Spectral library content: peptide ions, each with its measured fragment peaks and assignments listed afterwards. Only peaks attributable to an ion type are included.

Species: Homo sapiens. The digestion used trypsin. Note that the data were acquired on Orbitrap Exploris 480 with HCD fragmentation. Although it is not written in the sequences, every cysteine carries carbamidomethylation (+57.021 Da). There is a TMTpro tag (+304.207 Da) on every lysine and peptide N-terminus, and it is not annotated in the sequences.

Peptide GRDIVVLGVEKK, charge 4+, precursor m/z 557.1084
305.215=6849 [intact tag]
317.185=7139 [b_3 2+]
423.260=2544 [b_5 2+]
442.315=1716 [y_2 2+]
451.319=10000 [y_1]
472.796=5821 [b_6 2+]
506.837=1547 [y_3 2+]
529.337=2990 [b_7 2+]
549.337=1418 [b_8-NH3 2+]
584.880=3484 [y_5 2+]
607.383=3562 [b_9 2+]
616.337=3875 [b_3-NH3]
633.364=1940 [b_3]
641.417=3476 [y_6 2+]
671.905=1792 [b_10 2+]
690.957=4912 [y_7 2+]
729.421=5084 [b_4-NH3]
828.489=4801 [b_5-NH3]
845.516=1911 [b_5]
927.555=3048 [b_6-NH3]
1057.667=2031 [b_7]
1114.688=4857 [b_8]
1185.759=2723 [a_9]
1213.758=2020 [b_9]
1342.806=2227 [b_10]
Reliability: 0.99

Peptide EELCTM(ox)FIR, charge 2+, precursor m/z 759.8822
120.081=602 [immonium F]
158.092=225 [y_1-NH3]
175.119=1368 [y_1]
271.176=290 [y_2-NH3]
288.202=237 [y_2]
305.214=344 [intact tag]
406.261=166 [a_1]
418.244=216 [y_3-NH3]
434.256=567 [b_1]
435.272=247 [y_3]
518.307=140 [y_4-CH4SO]
535.304=106 [a_2]
563.298=853 [b_2]
619.357=169 [y_5-CH4SO]
648.389=157 [a_3]
676.383=1121 [b_3]
727.884=10000 [precursor-CH4SO 2+]
779.387=203 [y_6-CH4SO]
808.419=136 [a_4]
836.412=456 [b_4]
892.469=635 [y_7-CH4SO]
909.466=188 [a_5]
919.449=225 [b_5-H2O]
937.460=385 [b_5]
956.464=114 [y_7]
1020.498=515 [b_6-CH4SO]
1021.510=862 [y_8-CH4SO]
1084.497=185 [b_6]
1167.566=341 [b_7-CH4SO]
1231.568=113 [b_7]
Reliability: 0.99

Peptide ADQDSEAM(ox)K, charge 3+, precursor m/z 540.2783
175.071=349 [internal-DS-CO]
185.055=545 [internal-DS-H2O]
189.087=309 [internal-SE-CO]
199.071=2080 [internal-SE-H2O]
203.066=309 [internal-DS]
217.081=1204 [internal-SE]
219.079=455 [internal-AM(ox)]
244.092=741 [internal-DQ]
267.682=3018 [y_2-CH4SO 2+]
299.681=1335 [y_2 2+]
303.200=1869 [y_3-CH4SO 2+]
305.214=3792 [intact tag]
335.199=504 [y_3 2+]
348.256=635 [a_1]
359.119=306 [internal-DQD]
376.251=4241 [b_1]
451.319=10000 [y_1]
491.278=7393 [b_2]
534.356=4441 [y_2-CH4SO]
591.340=469 [a_3]
598.354=2908 [y_2]
605.393=3689 [y_3-CH4SO]
619.336=3438 [b_3]
669.391=2238 [y_3]
717.333=389 [b_4-NH3]
734.363=7251 [b_4]
734.432=405 [y_4-CH4SO]
780.423=299 [y_4-H2O]
793.396=294 [a_5]
803.384=3267 [b_5-H2O]
821.395=2585 [b_5]
922.439=620 [a_6]
932.427=829 [b_6-H2O]
950.435=1711 [b_6]
1021.474=328 [b_7]
Reliability: 0.99

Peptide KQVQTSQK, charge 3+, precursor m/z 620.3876
305.214=5460 [intact tag]
324.702=1801 [y_3-H2O 2+]
369.261=1094 [b_1 2+]
433.291=2841 [b_2 2+]
451.319=10000 [y_1]
482.825=2086 [b_3 2+]
546.855=1546 [b_4 2+]
649.383=2177 [y_3-NH3]
666.409=5912 [y_3]
737.512=1032 [b_1]
767.458=2309 [y_4]
895.516=1689 [y_5]
994.580=1176 [y_6]
1122.645=1368 [y_7]
Reliability: 0.95